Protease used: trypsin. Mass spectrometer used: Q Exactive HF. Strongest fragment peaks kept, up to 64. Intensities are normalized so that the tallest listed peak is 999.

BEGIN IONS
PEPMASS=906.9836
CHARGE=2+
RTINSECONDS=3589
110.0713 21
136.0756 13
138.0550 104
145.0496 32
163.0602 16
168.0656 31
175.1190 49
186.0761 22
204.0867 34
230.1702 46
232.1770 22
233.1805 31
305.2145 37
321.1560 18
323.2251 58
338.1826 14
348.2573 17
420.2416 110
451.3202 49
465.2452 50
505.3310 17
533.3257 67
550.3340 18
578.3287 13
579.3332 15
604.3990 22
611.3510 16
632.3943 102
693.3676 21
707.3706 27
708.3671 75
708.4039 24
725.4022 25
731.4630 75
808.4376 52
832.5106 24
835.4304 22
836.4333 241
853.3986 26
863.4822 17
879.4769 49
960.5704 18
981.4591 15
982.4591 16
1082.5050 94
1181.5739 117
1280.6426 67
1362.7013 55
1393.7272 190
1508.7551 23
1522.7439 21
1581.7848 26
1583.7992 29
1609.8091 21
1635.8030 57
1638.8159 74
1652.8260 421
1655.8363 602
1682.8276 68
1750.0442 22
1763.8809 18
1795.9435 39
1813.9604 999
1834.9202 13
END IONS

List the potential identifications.
#1 (+304.21)-DLVVTQC(+57.02)GNAIYR, probability 0.99

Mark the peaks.
175.1190 (y1 +R), 338.1826 (y2 +Y), 693.3676 (y6), 853.3986 (y7 +C(+57.02)), 981.4591 (y8 +Q), 1082.5050 (y9 +T), 1181.5739 (y10 +V), 1280.6426 (y11 +V), 1393.7272 (y12 +L), 420.2416 (b1 +(+304.21)-D), 533.3257 (b2 +L), 632.3943 (b3 +V), 731.4630 (b4 +V), 832.5106 (b5 +T), 960.5704 (b6 +Q), 1362.7013 (b10), 321.1560 (y2-NH3), 505.3310 (a2), 604.3990 (a3), 136.0756 (imm Y), 305.2145 (cleaved tag), 982.4591 (y8 13C)

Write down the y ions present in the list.
y1, y2, y6, y7, y8, y9, y10, y11 and y12.

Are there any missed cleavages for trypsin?
Zero missed sites.

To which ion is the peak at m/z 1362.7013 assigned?
The signal at m/z 1362.7013 corresponds to b10, namely the first 10 residues (DLVVTQCGNA), charge 1+.

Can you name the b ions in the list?
b1, b2, b3, b4, b5, b6 and b10.